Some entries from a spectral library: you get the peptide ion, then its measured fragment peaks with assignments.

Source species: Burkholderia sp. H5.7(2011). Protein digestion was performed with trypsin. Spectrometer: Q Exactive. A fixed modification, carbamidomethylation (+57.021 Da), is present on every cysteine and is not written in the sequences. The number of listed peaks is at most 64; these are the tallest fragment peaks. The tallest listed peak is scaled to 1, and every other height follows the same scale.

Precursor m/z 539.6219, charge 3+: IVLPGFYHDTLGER
```
1292.592	0.05
1291.604	0.06 (y11)
1194.557	0.15 (y10)
1137.532	0.06 (y9)
990.464	0.24 (y8)
894.438	0.03
827.402	0.44 (y7)
721.425	0.03
717.293	0.05
702.852	0.14 (y12^2)
693.843	0.04 (y12-H2O^2)
690.344	0.33 (y6)
667.367	0.03
646.308	0.97 (y11^2)
637.300	0.07 (y11-H2O^2)
602.270	0.06 (int. PGFYH)
597.781	0.24 (y10^2)
592.817	0.11
577.317	0.03
575.315	0.25 (y5)
574.274	0.05
569.272	0.09 (y9^2)
549.283	0.03
544.296	0.05
495.736	0.09 (y8^2)
493.766	0.06
483.242	0.03
474.271	0.06 (y4)
465.203	0.05
437.220	0.11
431.206	0.10 (y11^3)
414.205	0.16 (y7^2)
390.202	0.03
387.240	0.03
361.182	0.08 (y3)
359.154	0.03
326.244	0.03 (b3)
302.150	0.23 (int. PGF)
301.130	0.03 (int. YH)
283.144	0.03
268.165	0.03 (int. LPG)
253.093	0.03 (int. HD)
243.134	0.04
217.137	0.03
215.140	0.03 (int. TL)
213.160	0.72 (b2)
211.144	0.05 (int. LP)
201.124	0.03
199.181	0.03
185.165	1.00 (a2)
185.130	0.07
183.149	0.08 (int. LP-CO)
177.102	0.03
175.119	0.17 (y1)
171.113	0.03 (int. LG)
157.134	0.08
155.082	0.22 (int. PG)
147.113	0.05
143.118	0.06 (int. LG-CO)
136.076	0.12 (imm(Y))
130.086	0.03
129.103	0.10
127.087	0.05 (int. PG-CO)
120.081	0.19 (imm(F))
```
P(correct): 0.99

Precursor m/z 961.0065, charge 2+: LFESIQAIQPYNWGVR
```
1531.763	0.12
1444.777	0.09 (y12)
1380.621	0.12
1331.675	0.49 (y11)
1314.643	0.12 (y11-NH3)
1204.614	0.29
1203.627	0.44 (y10)
1132.590	0.41 (y9)
1123.481	0.05
1122.470	0.04
1019.504	0.58 (y8)
1002.472	0.17 (y8-NH3)
1001.484	0.06
891.445	1.00 (y7)
790.416	0.04
789.403	0.13 (b7)
771.396	0.06 (b7-H2O)
631.314	0.04
562.317	0.04
517.286	0.03 (y4)
513.298	0.04
477.232	0.13 (b4)
459.223	0.19 (b4-H2O)
400.217	0.04 (int. SIQA)
390.200	0.10 (b3)
364.147	0.04 (int. FES)
346.137	0.06 (int. FES-H2O)
331.206	0.06 (y3)
313.185	0.11 (int. IQA)
312.155	0.04
311.169	0.03
303.673	0.18
296.196	0.05
277.116	0.05 (int. FE)
261.159	0.18 (b2)
242.150	0.06 (int. IQ)
233.163	0.21 (a2)
215.139	0.03
201.123	0.03 (int. SI)
200.101	0.10 (int. QA)
175.118	0.10 (y1)
136.075	0.03 (imm(Y))
```
P(correct): 0.99

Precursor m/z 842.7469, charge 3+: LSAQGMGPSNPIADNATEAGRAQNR
```
1207.572	0.03 (b13-NH3)
1187.594	0.06 (y11)
1164.546	0.06
1164.063	0.04
1128.545	0.05
1120.030	0.07
1064.508	0.65
1064.010	0.09 (y21^2)
1055.995	0.05 (b22^2+i)
1055.499	0.03 (b22^2)
1047.490	0.02
1035.997	0.26
1035.492	0.05 (y20^2)
970.477	1.00
969.981	0.32 (y19^2)
961.968	0.10 (y19-NH3^2+i)
961.473	0.06 (y19-NH3^2)
941.966	0.49
941.467	0.20 (y18^2)
933.452	0.04
893.436	0.05 (y17^2+i)
892.938	0.03 (y17^2)
849.924	0.10
849.423	0.04 (y16^2)
837.411	0.05 (precursor-NH3^3+i)
837.073	0.03 (precursor-NH3^3)
811.938	0.03
792.901	0.48
792.399	0.25 (y15^2)
790.907	0.05
784.392	0.03
772.414	0.03 (y7)
770.702	0.02
765.029	0.02
753.363	0.03
746.692	0.07
744.371	0.03
687.831	0.06 (y13^2+i)
687.333	0.05 (y13^2)
652.305	0.04
647.318	0.03
628.311	0.03
594.798	0.12 (y11^2+i)
594.298	0.10 (y11^2)
512.285	0.05
457.243	0.03 (b5)
439.232	0.02 (b5-H2O)
400.220	0.04 (b4)
399.200	0.02
356.156	0.02 (int. GPSN)
344.156	0.05 (int. SAQG)
326.148	0.05
303.669	0.02
300.103	0.02
299.136	0.02 (int. PSN)
289.188	0.07
287.135	0.04 (int. SAQ)
257.124	0.06 (int. AQG)
254.150	0.09 (b3-H2O)
201.124	0.09 (b2)
200.103	0.08
186.088	0.02
183.113	0.07 (b2-H2O)
175.119	0.04 (y1)
```
P(correct): 0.99

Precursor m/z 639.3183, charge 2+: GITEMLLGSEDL
```
978.508	0.16
877.450	0.10
645.327	0.31 (b6)
633.305	0.47 (y6)
627.313	0.49 (b6-H2O)
617.325	0.09
615.293	0.13 (y6-H2O)
602.322	0.14
532.240	0.36 (b5)
520.221	0.10 (y5)
514.234	0.34 (b5-H2O)
503.221	0.09
502.210	0.49 (y5-H2O)
484.204	0.30
475.219	0.13 (int. ITEM)
456.246	0.11
401.200	0.26 (b4)
389.128	0.63 (int. GSED)
387.190	0.14
383.193	0.32 (b4-H2O)
371.119	0.14
369.175	0.12
362.138	0.42 (int. TEM)
358.164	0.11 (y3-H2O)
344.125	0.10 (int. TEM-H2O)
332.109	0.26 (int. SED)
303.677	0.35
302.150	0.11
294.145	0.08
274.103	0.26 (int. GSE)
272.159	0.23 (b3)
258.143	0.09 (int. LGS)
256.093	0.43 (int. GSE-H2O)
254.149	0.26 (b3-H2O)
247.128	1.00 (y2)
245.132	0.12 (int. ML)
245.076	0.27 (int. ED)
244.165	0.08 (a3)
231.097	0.37 (int. TE)
229.117	0.12 (y2-H2O)
227.066	0.28 (int. ED-H2O)
217.081	0.15 (int. SE)
215.139	0.12 (int. IT)
213.087	0.13 (int. TE-H2O)
201.123	0.39
199.070	0.10 (int. SE-H2O)
187.107	0.08
186.087	0.12
175.117	0.11
171.112	0.33 (b2)
166.089	0.08
145.060	0.14 (int. GS)
143.117	0.79 (a2)
136.076	0.11
132.101	0.77 (y1)
129.102	0.40
127.050	0.26 (int. GS-H2O)
120.081	0.13
102.055	0.38 (imm(E))
```
P(correct): 0.99

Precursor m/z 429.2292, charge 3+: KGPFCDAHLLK
```
1003.498	0.20 (y8)
913.390	0.09 (b8)
898.384	0.06
858.410	0.05
856.430	0.25 (y7)
785.298	0.06
776.338	0.18 (b7)
759.308	0.05 (b7-NH3)
744.307	0.07
728.279	0.05 (int. PFCDAH)
710.321	0.06
705.301	0.15 (b6)
696.404	0.17 (y6)
688.274	0.05 (b6-NH3)
647.368	0.04
597.244	0.11
581.375	0.11 (y5)
579.291	0.14 (y10^2)
577.203	0.04
550.781	0.13 (y9^2)
520.183	0.07 (int. PFCD)
510.341	0.15 (y4)
502.255	0.06 (y8^2)
484.160	0.05 (int. CDAH)
457.201	0.24 (b8^2)
448.688	0.12 (b8-NH3^2)
447.270	0.06
443.205	0.16
437.213	0.08 (int. DAHL)
434.691	0.06
423.887	0.09 (precursor-NH3^3+i)
423.554	0.07 (precursor-NH3^3)
421.185	0.06
385.222	0.06
373.279	0.18 (y3)
367.522	0.09 (y9^3)
364.644	0.07
346.223	0.05
324.128	0.08 (int. DAH)
322.185	0.10 (int. AHL)
302.150	0.08 (int. GPF)
291.191	0.22 (y5^2)
276.065	0.05 (int. CD)
260.196	0.20 (y2)
255.673	0.17 (y4^2)
251.150	0.14 (int. HL)
245.129	0.08 (int. PF)
223.155	0.06 (int. HL-CO)
217.133	0.16 (int. PF-CO)
216.123	0.07
209.103	0.10 (int. AH)
207.973	0.04
186.123	0.05 (b2)
169.097	0.06 (b2-NH3)
155.081	0.31 (int. GP)
147.112	0.45 (y1)
133.043	0.14 (imm(C(cam)))
130.086	0.39 (y1-NH3)
129.102	1.00 (y1-H2O)
127.086	0.37 (int. GP-CO)
120.081	0.32 (imm(F))
116.016	0.07
110.071	0.49 (imm(H))
101.107	0.06 (a1)
```
P(correct): 0.99